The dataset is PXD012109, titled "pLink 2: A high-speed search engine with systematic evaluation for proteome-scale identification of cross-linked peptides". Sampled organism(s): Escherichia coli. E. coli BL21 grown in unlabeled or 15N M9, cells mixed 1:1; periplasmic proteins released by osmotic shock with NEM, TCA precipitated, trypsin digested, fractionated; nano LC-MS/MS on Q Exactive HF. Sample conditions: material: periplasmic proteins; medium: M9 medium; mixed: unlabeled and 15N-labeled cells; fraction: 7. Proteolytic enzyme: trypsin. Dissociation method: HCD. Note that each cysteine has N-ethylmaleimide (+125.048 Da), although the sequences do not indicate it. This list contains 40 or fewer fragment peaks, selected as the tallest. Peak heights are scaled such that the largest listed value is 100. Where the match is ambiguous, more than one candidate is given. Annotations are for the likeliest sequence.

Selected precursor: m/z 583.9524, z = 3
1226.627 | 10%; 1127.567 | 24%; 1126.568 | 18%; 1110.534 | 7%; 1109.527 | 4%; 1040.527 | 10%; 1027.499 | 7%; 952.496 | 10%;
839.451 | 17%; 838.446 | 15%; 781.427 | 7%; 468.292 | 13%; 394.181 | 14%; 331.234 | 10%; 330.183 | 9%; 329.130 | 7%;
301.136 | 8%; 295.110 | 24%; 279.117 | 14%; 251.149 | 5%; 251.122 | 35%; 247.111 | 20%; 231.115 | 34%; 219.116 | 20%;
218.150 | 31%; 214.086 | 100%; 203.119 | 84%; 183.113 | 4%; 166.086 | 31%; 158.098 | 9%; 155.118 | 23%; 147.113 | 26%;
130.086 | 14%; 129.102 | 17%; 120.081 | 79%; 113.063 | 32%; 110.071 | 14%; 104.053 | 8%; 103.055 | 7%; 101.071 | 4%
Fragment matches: 147.113: y1, 218.150: y2, 331.234: y3, 468.292: y4, 781.427: y7, 838.446: y8, 952.496: y9, 1126.568: y11, 295.110: b2, 394.181: b3, 129.102: y1-H2O, 130.086: y1-NH3, 1109.527: y11-NH3, 231.115: b2-CH4SO, 330.183: b3-CH4SO, 101.071: imm. Q, 104.053: imm. M, 110.071: imm. H, 120.081: imm. F, 1127.567: y11 M+1
Match: FM[+15.9949]VMVSSNGGQQHIAK - 90%; else FMVM[+15.9949]VSSNGGQQHIAK - 5%
PTMs: oxidation on M2
Calculated mass: 1748.8338 Da
Bond coverage: 10 of 15
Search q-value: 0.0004
From protein: Tol-Pal system protein TolB (tolB, P0A857)
Precursor neutral mass: 1748.835 Da
Stretches of unproven order: F1-M2, M4-V5, G10-Q12